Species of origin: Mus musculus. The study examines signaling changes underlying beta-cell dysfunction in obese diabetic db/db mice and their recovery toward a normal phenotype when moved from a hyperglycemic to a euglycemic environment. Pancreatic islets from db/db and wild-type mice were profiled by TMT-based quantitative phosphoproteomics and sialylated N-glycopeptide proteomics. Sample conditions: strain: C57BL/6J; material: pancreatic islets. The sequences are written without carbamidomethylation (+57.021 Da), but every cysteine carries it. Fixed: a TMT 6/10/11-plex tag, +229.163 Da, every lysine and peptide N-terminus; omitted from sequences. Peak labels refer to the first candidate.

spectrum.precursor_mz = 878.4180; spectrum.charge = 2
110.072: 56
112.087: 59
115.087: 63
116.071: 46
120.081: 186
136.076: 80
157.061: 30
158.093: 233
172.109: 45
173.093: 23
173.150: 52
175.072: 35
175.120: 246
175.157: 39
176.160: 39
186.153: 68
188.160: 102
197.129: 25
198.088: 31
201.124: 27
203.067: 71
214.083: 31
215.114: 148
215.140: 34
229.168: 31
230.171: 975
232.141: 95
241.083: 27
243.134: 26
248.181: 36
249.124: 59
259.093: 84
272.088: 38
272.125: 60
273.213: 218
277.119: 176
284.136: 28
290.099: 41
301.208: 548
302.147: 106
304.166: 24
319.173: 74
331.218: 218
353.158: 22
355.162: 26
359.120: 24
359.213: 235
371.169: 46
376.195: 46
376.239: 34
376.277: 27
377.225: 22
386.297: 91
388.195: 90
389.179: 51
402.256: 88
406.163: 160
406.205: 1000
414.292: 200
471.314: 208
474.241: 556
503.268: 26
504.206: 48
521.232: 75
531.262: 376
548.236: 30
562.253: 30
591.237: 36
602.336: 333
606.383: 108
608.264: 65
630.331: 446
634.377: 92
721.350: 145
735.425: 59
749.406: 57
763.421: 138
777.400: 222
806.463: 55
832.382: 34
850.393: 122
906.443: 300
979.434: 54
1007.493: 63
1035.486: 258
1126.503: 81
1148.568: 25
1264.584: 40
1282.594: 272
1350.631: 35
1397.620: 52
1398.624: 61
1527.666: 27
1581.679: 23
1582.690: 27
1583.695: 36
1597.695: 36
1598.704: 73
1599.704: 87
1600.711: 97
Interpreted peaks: {"y1": 175.120, "y2": 232.141, "y3": 319.173, "y4": 406.205, "y5": 521.232, "y6": 608.264, "y7": 721.350, "y8": 850.393, "y9": 979.434, "y10": 1126.503, "y12": 1282.594, "y13": 1397.620, "b1": 359.213, "b2": 474.241, "b3": 531.262, "b4": 630.331, "b5": 777.400, "b6": 906.443, "b7": 1035.486, "b8": 1148.568, "b10": 1350.631, "y1-NH3": 158.093, "y2-NH3": 215.114, "y3-NH3": 302.147, "y4-H2O": 388.195, "y4-NH3": 389.179, "y5-NH3": 504.206, "y6-NH3": 591.237, "y8-H2O": 832.382, "y12-H2O": 1264.584, "a1": 331.218, "a3": 503.268, "a4": 602.336, "a5": 749.406, "a7": 1007.493, "internal SS-H2O": 157.061, "internal SS": 175.072, "internal IS": 201.124, "internal SN(deam)": 203.067, "internal EI-CO": 215.140, "internal EE-H2O": 241.083, "internal EI": 243.134, "internal FE-CO": 249.124, "internal EE": 259.093, "internal SN(deam)S-H2O": 272.088, "internal N(deam)GV": 272.125, "internal FE": 277.119, "internal SN(deam)S": 290.099, "internal GVF": 304.166, "internal FEE": 406.163, "imm(R-NH3)": 112.087, "imm(F)": 120.081, "cleaved tag": 230.171, "y13 M+1": 1398.624}
Putative IDs:
  EN(deam)GVFEEISN(deam)SSGR - 99%
Modified residues: deamidation on N2 and deamidation on N10
Molecular formula: C70[13C]4H115N18[15N]O30
Precursor error: +3.0 ppm
Intensity explained: 72%
Bond coverage: 13 of 13
Neutral mass: 1754.821 Da
Residues whose order the peaks leave open: none